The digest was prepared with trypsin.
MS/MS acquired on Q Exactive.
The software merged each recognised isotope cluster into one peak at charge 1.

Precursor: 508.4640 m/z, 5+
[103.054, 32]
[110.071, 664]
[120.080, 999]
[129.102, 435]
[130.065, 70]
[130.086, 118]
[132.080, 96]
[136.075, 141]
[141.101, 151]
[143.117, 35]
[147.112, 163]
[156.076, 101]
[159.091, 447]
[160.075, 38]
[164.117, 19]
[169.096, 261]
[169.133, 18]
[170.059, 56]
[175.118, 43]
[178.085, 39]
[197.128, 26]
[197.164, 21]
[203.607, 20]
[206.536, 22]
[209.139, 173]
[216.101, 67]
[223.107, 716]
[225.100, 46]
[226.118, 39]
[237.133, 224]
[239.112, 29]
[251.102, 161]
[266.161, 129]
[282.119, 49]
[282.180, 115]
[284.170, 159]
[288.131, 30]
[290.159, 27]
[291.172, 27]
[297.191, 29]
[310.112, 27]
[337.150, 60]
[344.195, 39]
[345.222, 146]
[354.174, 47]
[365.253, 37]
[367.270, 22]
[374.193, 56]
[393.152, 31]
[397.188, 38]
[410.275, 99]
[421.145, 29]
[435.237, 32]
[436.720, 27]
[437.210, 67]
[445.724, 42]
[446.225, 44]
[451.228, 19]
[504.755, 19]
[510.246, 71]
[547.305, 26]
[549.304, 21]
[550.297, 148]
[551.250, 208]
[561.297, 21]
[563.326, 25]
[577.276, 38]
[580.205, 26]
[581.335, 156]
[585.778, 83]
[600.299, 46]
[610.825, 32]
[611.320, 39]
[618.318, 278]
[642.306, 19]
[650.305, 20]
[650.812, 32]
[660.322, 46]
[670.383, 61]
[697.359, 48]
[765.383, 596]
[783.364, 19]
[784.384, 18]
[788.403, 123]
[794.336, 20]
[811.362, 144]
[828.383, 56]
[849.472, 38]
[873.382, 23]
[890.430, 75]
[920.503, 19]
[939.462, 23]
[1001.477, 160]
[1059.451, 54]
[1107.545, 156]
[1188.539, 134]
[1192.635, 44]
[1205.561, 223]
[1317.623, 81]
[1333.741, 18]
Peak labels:
147.112 → y(1)
284.170 → y(2)
581.335 → y(5)
291.172 → y(5)++
890.430 → y(8)
445.724 → y(8)++
510.246 → y(9)++
1205.561 → y(10)
237.133 → b(2)
437.210 → b(4)
551.250 → b(5)
811.362 → b(7)
939.462 → b(8)
1107.545 → b(10)
610.825 → b(11)++
1333.741 → b(12)
129.102 → y(1)-H2O
130.086 → y(1)-NH3
266.161 → y(2)-H2O
563.326 → y(5)-H2O
436.720 → y(8)-H2O++
1001.477 → y(9)-H2O
1188.539 → y(10)-NH3
650.812 → y(11)-H2O++
290.159 → b(3)-H2O
794.336 → b(7)-NH3
397.188 → b(7)-H2O++
209.139 → a(2)
282.180 → PAI internal
297.191 → KPA internal
310.112 → GDH internal
410.275 → KPAI internal
670.383 → PYKPAI internal
110.071 → Imm-H
136.075 → Imm-Y
159.091 → Imm-W
446.225 → y(8)++ 13C
Possible identities:
#1 HVAENPYKPAIIWEGDHPSLHK	0.99
Modifications: none
Elemental formula: C117H172N32O32
Theoretical neutral mass: 2537.2815 Da
Explained intensity: 46%
Observed mass: 2537.284 Da